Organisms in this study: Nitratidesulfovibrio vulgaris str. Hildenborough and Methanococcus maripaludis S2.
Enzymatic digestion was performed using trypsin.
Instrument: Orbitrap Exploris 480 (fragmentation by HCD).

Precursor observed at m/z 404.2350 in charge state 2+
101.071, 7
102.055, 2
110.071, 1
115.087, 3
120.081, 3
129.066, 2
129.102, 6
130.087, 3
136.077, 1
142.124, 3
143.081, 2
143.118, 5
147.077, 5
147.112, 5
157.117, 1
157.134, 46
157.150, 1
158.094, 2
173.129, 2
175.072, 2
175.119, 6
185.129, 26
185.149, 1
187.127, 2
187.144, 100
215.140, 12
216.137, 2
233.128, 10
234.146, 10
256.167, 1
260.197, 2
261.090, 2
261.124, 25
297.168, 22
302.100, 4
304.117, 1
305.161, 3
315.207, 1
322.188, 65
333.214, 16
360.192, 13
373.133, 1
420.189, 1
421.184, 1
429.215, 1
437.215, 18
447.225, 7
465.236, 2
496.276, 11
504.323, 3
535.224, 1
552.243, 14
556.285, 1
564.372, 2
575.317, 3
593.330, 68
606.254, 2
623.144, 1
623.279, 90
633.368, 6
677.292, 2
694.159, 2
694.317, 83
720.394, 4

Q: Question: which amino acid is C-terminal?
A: Lysine (K)

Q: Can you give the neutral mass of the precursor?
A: Computed: 806.455 Da. Method: (m/z − 1.00728) × 2.

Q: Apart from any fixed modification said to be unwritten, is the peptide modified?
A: No, none to report.

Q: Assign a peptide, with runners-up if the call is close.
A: TIPYVSK (very high, 99%)

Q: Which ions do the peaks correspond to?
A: 147.112 -> y1 | 234.146 -> y2 | 333.214 -> y3 | 496.276 -> y4 | 593.330 -> y5 | 297.168 -> y5^2+ | 215.140 -> b2 | 129.102 -> y1-18 | 130.087 -> y1-17 | 216.137 -> y2-18 | 315.207 -> y3-18 | 575.317 -> y5-18 | 187.144 -> a2 | 360.192 -> int. PYV | 447.225 -> int. PYVS | 136.077 -> immonium Y
Likely interfering peptide: LAADDFR [z=2] - 175.119 -> y1 | 185.129 -> b2 | 256.167 -> b3 | 322.188 -> y2 | 437.215 -> y3 | 552.243 -> y4 | 623.279 -> y5 | 694.317 -> y6